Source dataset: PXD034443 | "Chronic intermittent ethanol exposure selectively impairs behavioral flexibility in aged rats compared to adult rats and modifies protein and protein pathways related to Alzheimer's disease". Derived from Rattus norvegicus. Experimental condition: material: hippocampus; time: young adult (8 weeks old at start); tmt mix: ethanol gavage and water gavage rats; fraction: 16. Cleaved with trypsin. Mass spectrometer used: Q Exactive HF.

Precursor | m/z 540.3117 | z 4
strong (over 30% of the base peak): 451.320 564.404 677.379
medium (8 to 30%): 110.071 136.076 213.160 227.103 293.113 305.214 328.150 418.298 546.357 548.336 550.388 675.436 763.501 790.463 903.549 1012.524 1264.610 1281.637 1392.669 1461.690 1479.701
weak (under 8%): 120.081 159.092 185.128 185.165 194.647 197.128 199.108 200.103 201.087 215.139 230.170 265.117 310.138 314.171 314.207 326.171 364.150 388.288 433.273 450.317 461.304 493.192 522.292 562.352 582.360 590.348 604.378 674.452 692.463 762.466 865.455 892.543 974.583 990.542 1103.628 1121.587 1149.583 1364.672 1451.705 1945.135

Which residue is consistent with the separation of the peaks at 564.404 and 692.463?
For a gap of 128.059, the match is glutamine (Q), with residue mass 128.059.

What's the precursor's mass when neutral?
It comes to 2157.218 Da, via (m/z − 1.00728) × 4.

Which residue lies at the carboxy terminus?
K, lysine.

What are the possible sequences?
DK[TMTpro]EIIAEYEAQIK[TMTpro] (almost certain, 99%)

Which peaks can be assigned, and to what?
451.320 → y1+
564.404 → y2+
692.463 → y3+
763.501 → y4+
892.543 → y5+
548.336 → b2+
677.379 → b3+
790.463 → b4+
903.549 → b5+
974.583 → b6+
1103.628 → b7+
674.452 → y3-H2O+
675.436 → y3-NH3+
762.466 → a4+
185.128 → IA internal
200.103 → AQ internal
201.087 → AE internal
265.117 → EY-CO internal
293.113 → EY internal
314.171 → IAE internal
364.150 → AEY internal
493.192 → AEYE internal
562.352 → K[TMTpro]E internal
136.076 → Imm-Y
305.214 → cleaved tag

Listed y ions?
y1, y2, y3, y4 and y5.

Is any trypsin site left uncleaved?
Yes: after K2 (1 in all).